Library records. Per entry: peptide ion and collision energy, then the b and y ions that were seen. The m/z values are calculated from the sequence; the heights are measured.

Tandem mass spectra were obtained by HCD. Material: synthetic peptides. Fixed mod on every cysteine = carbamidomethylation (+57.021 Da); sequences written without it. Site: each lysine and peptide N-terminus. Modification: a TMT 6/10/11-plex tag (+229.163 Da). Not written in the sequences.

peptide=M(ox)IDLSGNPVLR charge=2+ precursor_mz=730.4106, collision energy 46
175.119   100 y1;
288.203   15 y2;
377.206   9 b1;
387.271   3 y3;
484.324   31 y4;
490.290   3 b2;
542.311   20 y10^2+;
598.367   5 y5;
605.317   12 b3;
655.389   22 y6;
718.401   4 b4;
742.421   16 y7;
805.433   2 b5;
855.505   54 y8;
862.454   4 b6;
970.532   10 y9;
976.497   4 b7;
1083.616   6 y10

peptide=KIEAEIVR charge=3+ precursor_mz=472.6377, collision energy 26
175.119   56 y1;
274.187   2 y2;
294.218   16 b1^2+;
350.760   11 b2^2+;
387.271   17 y3;
415.281   29 b3^2+;
450.800   7 b4^2+;
515.321   86 b5^2+;
516.314   5 y4;
571.863   100 b6^2+;
587.351   16 y5;
621.397   81 b7^2+;
716.394   10 y6;
829.478   9 y7;
1029.635   2 b5

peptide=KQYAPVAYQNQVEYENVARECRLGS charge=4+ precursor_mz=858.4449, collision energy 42
294.218   13 b1^2+;
358.247   52 b2^2+;
432.257   4 y4;
439.219   2 y7^2+;
439.779   82 b3^2+;
474.738   1 y8^2+;
475.297   100 b4^2+;
523.824   31 b5^2+;
573.358   67 b6^2+;
581.293   14 y10^2+;
587.428   14 b1;
592.287   20 y5;
608.876   73 b7^2+;
645.815   3 y11^2+;
690.408   15 b8^2+;
715.487   13 b2;
727.346   15 y12^2+;
754.437   8 b9^2+;
791.868   7 y13^2+;
811.459   6 b10^2+;
841.402   10 y14^2+;
875.488   2 b11^2+;
878.550   15 b3;
905.431   5 y15^2+;
949.587   18 b4;
962.453   8 y16^2+;
1026.482   5 y17^2+;
1108.013   8 y18^2+;
1143.532   8 y19^2+;
1161.579   2 y10;
1216.745   5 b7;
1241.593   8 y21^2+;
1277.111   2 y22^2+;
1358.643   2 y23^2+

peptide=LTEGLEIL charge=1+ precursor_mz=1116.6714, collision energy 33
343.254   42 b1;
444.302   28 b2;
573.345   42 b3;
630.366   44 b4;
743.450   44 b5;
872.493   100 b6;
985.577   34 b7

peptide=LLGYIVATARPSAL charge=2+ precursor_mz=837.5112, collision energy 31
343.254   100 b1;
387.224   28 y4;
456.338   63 b2;
513.360   28 b3;
543.325   5 y5;
614.362   7 y6;
644.403   80 b10^2+;
676.423   37 b4;
715.410   11 y7;
736.445   6 b12^2+;
771.964   20 b13^2+;
786.447   23 y8;
789.507   37 b5;
885.515   33 y9;
888.576   28 b6;
959.613   15 b7;
998.599   24 y10;
1060.660   6 b8;
1131.698   3 b9;
1161.663   13 y11;
1218.684   53 y12;
1287.799   4 b10;
1331.768   45 y13

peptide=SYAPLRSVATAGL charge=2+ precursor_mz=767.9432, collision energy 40
132.102   9 y1;
189.123   19 y2;
260.160   4 y3;
317.202   46 b1;
459.274   16 b6^2+;
480.266   43 b2;
502.790   13 b7^2+;
551.303   100 b3;
587.843   14 b9^2+;
638.367   11 b10^2+;
673.885   14 b11^2+;
702.396   12 b12^2+;
761.440   26 b5;
774.447   8 y8;
984.584   30 y10;
1055.621   16 y11;
1174.678   4 b9;
1218.684   16 y12;
1275.726   5 b10

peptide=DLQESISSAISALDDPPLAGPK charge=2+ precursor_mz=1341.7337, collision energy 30
345.197   4 b1;
458.281   2 b2;
473.328   7 y2;
530.350   17 y3;
586.340   3 b3;
601.387   9 y4;
714.471   1 y5;
715.382   5 b4;
802.414   3 b5;
811.524   3 y6;
908.577   100 y7;
915.498   9 b6;
1002.531   3 b7;
1023.604   10 y8;
1089.562   2 b8;
1138.631   5 y9;
1160.600   7 b9;
1251.715   4 y10;
1273.684   12 b10;
1322.752   3 y11;
1360.716   3 b11;
1409.784   6 y12;
1431.753   3 b12;
1522.868   2 y13;
1544.837   3 b13;
1659.864   6 b14;
1680.937   1 y15;
1767.969   2 y16;
1774.891   28 b15

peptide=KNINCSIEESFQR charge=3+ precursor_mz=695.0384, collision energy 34
175.119   100 y1;
294.218   33 b1^2+;
351.239   83 b2^2+;
407.781   67 b3^2+;
464.803   83 b4^2+;
537.278   67 y4;
544.818   67 b5^2+;
588.334   100 b6^2+;
644.876   67 b7^2+;
666.321   50 y5;
709.397   83 b8^2+;
773.919   50 b9^2+;
795.363   50 y6;
817.435   33 b10^2+;
908.447   17 y7;
954.998   17 b12^2+;
995.479   33 y8